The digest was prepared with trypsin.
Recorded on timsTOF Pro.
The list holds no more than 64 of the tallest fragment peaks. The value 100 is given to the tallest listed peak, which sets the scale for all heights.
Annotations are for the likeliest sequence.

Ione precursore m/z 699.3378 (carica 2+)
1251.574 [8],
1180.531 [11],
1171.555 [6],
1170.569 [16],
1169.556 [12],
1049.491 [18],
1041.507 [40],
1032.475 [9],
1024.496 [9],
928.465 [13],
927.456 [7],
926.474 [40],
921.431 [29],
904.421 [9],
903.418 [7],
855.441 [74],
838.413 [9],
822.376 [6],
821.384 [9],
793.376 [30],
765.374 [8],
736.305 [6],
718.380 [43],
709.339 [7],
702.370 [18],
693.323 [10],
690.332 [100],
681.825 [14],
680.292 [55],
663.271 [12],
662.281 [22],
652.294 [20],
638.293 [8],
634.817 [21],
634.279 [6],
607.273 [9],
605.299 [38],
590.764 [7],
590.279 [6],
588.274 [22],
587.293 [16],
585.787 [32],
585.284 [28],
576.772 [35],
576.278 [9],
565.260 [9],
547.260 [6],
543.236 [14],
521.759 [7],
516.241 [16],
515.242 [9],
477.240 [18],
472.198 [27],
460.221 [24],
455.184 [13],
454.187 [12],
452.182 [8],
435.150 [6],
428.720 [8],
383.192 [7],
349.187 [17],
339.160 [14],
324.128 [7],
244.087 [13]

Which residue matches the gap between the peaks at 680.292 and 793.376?
The spacing of 113.084 matches leucine or isoleucine (L/I), whose residue mass is 113.084.

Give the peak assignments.
y(3) (349.187), y(4) (477.240), y(5) (605.299), y(6) (718.380), y(7) (855.441), y(8) (926.474), y(9) (1041.507), y(10) (1169.556), y(10)^2+ (585.284), y(11)^2+ (634.817), b(4) (472.198), b(5) (543.236), b(6) (680.292), b(7) (793.376), b(8) (921.431), b(9) (1049.491), b(10) (1180.531), b(10)^2+ (590.764), b(11) (1251.574), y(4)-NH3 (460.221), y(5)-NH3 (588.274), y(7)-NH3 (838.413), y(10)-H2O^2+ (576.278), y(10)-NH3^2+ (576.772), b(3)-H2O (339.160), b(4)-H2O (454.187), b(6)-H2O (662.281), b(6)-NH3 (663.271), b(8)-H2O (903.418), b(9)-NH3 (1032.475), b(9)-H2O^2+ (516.241), a(5) (515.242), a(6) (652.294), p-H2O^2+ (690.332), internal DAH (324.128), internal QDAH (452.182), y(10)^2+ M+1 (585.787), y(10) M+1 (1170.569)

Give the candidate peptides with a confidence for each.
EVQDAHIQQMAK, confident, 99%

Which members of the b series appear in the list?
b4, b5, b6, b7, b8, b9, b10 and b11.

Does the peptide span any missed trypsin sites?
No.

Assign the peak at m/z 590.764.
That's b(10)^2+ at m/z 590.764, in other words the first 10 residues (EVQDAHIQQM), charge 2+.

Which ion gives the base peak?
Peak at m/z 690.332, assigned p-H2O^2+: the whole peptide after loss of water.